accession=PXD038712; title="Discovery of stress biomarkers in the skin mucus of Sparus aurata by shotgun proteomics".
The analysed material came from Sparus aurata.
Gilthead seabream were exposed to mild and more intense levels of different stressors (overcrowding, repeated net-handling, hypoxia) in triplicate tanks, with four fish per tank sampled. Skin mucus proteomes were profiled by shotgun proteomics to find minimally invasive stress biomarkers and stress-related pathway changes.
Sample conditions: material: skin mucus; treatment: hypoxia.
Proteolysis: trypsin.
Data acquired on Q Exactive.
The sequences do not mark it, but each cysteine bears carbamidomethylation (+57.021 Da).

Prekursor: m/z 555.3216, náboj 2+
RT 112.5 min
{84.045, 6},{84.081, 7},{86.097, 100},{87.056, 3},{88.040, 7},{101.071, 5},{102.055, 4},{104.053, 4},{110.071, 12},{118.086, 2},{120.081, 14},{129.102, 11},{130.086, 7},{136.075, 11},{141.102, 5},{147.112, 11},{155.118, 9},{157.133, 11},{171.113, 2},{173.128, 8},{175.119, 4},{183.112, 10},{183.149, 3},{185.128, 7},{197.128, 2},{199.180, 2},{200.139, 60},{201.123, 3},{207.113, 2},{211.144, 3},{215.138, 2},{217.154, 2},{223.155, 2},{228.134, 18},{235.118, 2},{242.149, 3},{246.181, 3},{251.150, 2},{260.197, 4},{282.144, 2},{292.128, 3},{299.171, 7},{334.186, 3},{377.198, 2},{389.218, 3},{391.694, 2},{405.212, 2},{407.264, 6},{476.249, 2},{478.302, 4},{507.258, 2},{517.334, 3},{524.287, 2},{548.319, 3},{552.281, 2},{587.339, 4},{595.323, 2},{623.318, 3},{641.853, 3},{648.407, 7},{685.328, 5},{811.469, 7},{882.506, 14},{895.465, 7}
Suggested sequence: NIAYGLAFIK
P(correct): 0.99
Elemental formula: C54H84N12O13
Calculated mass: 1108.6281 Da
Mass error: +0.5 ppm
Share of listed intensity explained: 68%
Bond coverage: 7 of 9
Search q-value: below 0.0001
Source protein: DNA repair protein XRCC1 (xrcc1, A0A671Y943)
Protein positions: 138-147
Protein's organism: Sparus aurata
Neutral mass: 1108.629 Da
Annotated peaks: 147.11: y1, 260.20: y2, 407.26: y3, 478.30: y4, 648.41: y6, 811.47: y7, 882.51: y8, 228.13: b2, 299.17: b3, 129.10: y1-H2O, 130.09: y1-NH3, 282.14: b3-NH3, 87.06: a1, 200.14: a2, 157.13: int IA-CO, 171.11: int GL, 185.13: int IA, 242.15: int GLA, 292.13: int AYG, 389.22: int GLAF, 405.21: int IAYG, 84.08: Imm-K-NH3, 86.10: Imm-L/I, 120.08: Imm-F, 136.08: Imm-Y